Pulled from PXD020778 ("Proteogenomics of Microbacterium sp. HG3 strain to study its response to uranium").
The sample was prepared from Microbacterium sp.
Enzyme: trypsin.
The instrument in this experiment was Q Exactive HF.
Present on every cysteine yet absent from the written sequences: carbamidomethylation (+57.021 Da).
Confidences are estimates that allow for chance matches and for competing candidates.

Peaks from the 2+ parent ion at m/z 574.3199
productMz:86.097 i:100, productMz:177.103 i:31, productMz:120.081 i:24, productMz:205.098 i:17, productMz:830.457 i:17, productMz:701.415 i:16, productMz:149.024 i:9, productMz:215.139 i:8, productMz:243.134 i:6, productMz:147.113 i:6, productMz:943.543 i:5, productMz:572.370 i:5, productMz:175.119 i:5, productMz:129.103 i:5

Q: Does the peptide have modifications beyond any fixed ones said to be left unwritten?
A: Nope.

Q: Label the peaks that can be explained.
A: 147.113: y1 +K, 572.370: y6, 701.415: y7 +E, 830.457: y8 +E, 943.543: y9 +I, 205.098: b2 +GF, 129.103: y1-H2O, 177.103: a2, 215.139: internal-IE-CO, 243.134: internal-IE, 86.097: Imm-L/I, 120.081: Imm-F

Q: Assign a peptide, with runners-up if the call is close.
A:
- GFIEEAAGILK	99%

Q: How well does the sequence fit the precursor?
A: The error is -2.8 ppm, given a calculated m/z of 574.3215.

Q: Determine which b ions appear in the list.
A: b2.

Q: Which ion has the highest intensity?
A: The peak at m/z 86.097 is assigned to Imm-L/I, which represents the immonium ion of leucine or isoleucine.